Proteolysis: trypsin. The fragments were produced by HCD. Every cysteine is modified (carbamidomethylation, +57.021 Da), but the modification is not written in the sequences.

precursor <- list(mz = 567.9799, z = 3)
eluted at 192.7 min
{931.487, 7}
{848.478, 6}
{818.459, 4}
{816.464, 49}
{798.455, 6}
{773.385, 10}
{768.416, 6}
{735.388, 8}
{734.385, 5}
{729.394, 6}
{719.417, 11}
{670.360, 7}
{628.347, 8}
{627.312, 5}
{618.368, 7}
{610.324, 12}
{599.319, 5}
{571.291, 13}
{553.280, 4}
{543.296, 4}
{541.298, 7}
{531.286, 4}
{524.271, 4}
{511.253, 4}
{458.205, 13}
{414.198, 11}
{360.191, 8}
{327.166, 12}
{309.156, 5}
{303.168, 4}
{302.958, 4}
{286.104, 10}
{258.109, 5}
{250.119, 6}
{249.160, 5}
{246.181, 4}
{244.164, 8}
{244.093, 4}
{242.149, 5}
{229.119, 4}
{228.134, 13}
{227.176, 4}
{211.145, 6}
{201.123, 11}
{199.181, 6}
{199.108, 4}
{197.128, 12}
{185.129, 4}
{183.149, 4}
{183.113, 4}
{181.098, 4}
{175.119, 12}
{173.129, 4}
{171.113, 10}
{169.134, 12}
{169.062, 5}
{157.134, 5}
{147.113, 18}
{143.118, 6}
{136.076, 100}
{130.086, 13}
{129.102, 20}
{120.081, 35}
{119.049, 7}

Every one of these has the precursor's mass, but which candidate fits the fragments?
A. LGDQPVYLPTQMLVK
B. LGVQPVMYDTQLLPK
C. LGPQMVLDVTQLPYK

A
How many b and y ions match? 10 for A, 3 for B and 3 for C.

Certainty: high, 99%
Labelled peaks: y1 147.11 | y2 246.18 | y5 618.37 | y6 719.42 | y7 816.46 | b2 171.11 | b4 414.20 | b5 511.25 | b6 610.32 | b7 773.39 | y1-H2O 129.10 | y1-NH3 130.09 | y7-H2O 798.46 | a2 143.12 | int PV-CO 169.13 | int PT-H2O 181.10 | int LP-CO 183.15 | int PV 197.13 | int PT 199.11 | int LP 211.15 | int DQ 244.09 | int PTQ-H2O 309.16 | int PTQ 327.17 | int PVY 360.19 | int PTQM 458.21 | int PTQML 571.29 | int PTQMLV 670.36 | imm Y 136.08